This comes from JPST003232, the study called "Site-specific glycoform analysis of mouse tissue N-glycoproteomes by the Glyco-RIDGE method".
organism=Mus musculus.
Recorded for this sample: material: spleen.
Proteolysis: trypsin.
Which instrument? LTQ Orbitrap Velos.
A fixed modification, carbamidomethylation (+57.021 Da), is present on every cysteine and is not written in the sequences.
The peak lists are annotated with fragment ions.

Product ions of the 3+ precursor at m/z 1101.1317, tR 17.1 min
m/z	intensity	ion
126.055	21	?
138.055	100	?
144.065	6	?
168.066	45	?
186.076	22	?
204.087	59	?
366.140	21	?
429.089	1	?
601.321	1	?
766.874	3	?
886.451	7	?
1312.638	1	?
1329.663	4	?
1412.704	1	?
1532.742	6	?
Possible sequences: no reliable match